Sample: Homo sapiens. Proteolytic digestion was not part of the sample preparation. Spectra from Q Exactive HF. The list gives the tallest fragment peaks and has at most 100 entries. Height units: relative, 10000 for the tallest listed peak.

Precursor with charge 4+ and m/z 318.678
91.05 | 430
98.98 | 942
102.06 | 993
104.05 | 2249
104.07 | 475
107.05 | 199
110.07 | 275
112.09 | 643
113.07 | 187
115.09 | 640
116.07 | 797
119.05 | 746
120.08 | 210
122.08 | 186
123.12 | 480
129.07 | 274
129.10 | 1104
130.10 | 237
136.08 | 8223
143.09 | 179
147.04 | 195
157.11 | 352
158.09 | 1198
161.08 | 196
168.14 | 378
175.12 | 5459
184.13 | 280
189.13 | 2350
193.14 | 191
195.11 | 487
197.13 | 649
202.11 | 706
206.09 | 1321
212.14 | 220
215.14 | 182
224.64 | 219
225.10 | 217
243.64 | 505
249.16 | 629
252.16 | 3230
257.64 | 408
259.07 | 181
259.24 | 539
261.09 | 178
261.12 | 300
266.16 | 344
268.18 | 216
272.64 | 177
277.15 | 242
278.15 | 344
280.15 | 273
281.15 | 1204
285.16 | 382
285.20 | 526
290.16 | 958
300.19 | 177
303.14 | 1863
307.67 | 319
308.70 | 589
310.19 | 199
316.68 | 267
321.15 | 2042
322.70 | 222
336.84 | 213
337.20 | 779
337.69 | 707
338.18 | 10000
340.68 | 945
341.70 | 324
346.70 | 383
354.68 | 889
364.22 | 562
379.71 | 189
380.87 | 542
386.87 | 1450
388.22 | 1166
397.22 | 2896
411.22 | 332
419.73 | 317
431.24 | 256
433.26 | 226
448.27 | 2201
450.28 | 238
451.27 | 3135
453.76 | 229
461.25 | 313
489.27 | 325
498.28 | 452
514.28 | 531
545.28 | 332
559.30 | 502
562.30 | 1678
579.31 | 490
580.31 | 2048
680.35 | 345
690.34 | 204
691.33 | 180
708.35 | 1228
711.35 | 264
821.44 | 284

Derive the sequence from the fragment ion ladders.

The precursor ion (m/z 318.678, charge 4+) has a neutral mass of 1270.683 Da.

y-ion ladder, read starting at the C-terminus, from H2O plus a proton (19.018):
y1 175.12: +156.10 = R
y2 338.18: +163.06 = Y
y3 451.27: +113.09 = L/I
y4 580.31: +129.04 = E
y5 711.35: +131.04 = M
The last y ion falls 560.34 short of MH+, which corresponds to residues left unassigned

Stepping through the b ions from the N-terminus, beginning from a proton (1.007):
b2 277.15: +276.14 = perhaps L/I + Y (order unknown)
b3 433.26: +156.11 = R
b ion 821.44: +388.18 = residues left unassigned
What remains between the final b ion and the whole peptide (MH+, less water)? 432.24 = residues left unassigned

Across the two ladders, b 433.26 to the complement of y 711.35: 128.09 = K

Putting the steps together: <gap 276.14>RKMELYR. This is not a full sequence. L = Leu or Ile.

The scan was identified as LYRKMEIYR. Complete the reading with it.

276.14: LY, 276.147 by calculation
The whole peptide comes to 1270.686 Da, against 1270.683 measured.

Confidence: 0.99
Peaks accounted for:
- 175.12: y1 +R
- 338.18: y2 +Y
- 451.27: y3 +I
- 580.31: y4 +E
- 711.35: y5 +M
- 498.28: y7++ +RK
- 386.87: y8+++ +Y
- 277.15: b2 +LY
- 433.26: b3 +R
- 346.70: b5++ +KM
- 821.44: b6 +E
- 411.22: b6++
- 157.11: y1-H2O
- 158.09: y1-NH3
- 321.15: y2-NH3
- 161.08: y2-NH3++
- 562.30: y4-H2O
- 489.27: y7-H2O++
- 337.69: b5-H2O++
- 249.16: a2
- 261.09: ME internal
- 285.20: RK internal
- 448.27: YRK internal
- 545.28: RKME internal
- 579.31: YRKM internal
- 102.06: imm. E
- 104.05: imm. M
- 112.09: imm. R-NH3
- 136.08: imm. Y